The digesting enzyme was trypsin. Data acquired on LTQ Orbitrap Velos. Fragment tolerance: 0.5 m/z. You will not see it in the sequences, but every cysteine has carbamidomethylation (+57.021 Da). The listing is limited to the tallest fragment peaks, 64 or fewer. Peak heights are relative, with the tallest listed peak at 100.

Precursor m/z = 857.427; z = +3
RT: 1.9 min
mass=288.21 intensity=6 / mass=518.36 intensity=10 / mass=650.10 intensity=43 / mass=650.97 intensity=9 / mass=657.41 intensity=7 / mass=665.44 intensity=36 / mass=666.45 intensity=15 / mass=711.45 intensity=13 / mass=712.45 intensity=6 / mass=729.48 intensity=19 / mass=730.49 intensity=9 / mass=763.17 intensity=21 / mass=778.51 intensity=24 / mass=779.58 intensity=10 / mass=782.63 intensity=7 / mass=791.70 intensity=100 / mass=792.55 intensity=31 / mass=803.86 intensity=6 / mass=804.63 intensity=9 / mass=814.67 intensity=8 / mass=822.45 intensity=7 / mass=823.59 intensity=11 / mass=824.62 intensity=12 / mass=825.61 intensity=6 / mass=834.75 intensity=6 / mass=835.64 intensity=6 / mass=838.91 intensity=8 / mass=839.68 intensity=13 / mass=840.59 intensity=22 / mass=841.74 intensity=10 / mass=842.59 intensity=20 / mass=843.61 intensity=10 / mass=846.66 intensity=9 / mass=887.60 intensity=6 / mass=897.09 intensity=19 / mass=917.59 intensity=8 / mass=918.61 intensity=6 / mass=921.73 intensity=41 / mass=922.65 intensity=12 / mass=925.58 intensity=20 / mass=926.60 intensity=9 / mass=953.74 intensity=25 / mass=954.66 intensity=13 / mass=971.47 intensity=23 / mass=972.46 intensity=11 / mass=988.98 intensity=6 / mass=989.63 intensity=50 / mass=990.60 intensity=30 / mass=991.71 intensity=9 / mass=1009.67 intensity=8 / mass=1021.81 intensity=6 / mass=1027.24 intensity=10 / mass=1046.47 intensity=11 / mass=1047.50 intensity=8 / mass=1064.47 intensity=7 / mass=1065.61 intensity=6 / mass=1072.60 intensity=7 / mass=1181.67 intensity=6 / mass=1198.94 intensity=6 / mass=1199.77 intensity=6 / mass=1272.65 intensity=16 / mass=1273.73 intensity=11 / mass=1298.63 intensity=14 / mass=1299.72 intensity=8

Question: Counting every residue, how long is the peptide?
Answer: It has 23 residues.

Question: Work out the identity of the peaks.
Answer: 288.21 is y2; 518.36 is y4; 650.10 is y10++; 665.44 is y5; 666.45 is y5 iso1; 711.45 is b8-H2O; 712.45 is b8-H2O iso1; 729.48 is b8; 730.49 is b8 iso1; 763.17 is y12++; 778.51 is y6; 779.58 is y6 iso1; 782.63 is y13-H2O++; 791.70 is y13++; 814.67 is b16-H2O++; 823.59 is b16++; 824.62 is b9-H2O; 825.61 is b9-H2O iso1; 842.59 is b9; 843.61 is b9 iso1; 897.09 is b17++; 921.73 is y15++; 925.58 is y7; 926.60 is y7 iso1; 953.74 is b18++; 971.47 is y16++ or b10-H2O; 989.63 is b10; 990.60 is b10 iso1; 1021.81 is y17++; 1027.24 is b19++; 1072.60 is y8; 1198.94 is b22++; 1272.65 is b13; 1273.73 is b13 iso1; 1298.63 is y10; 1299.72 is y10 iso1

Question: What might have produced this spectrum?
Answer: ATGIADTVLFGPEPEFFLFDDIR
Chance of being right: 0.99
Next best: n/a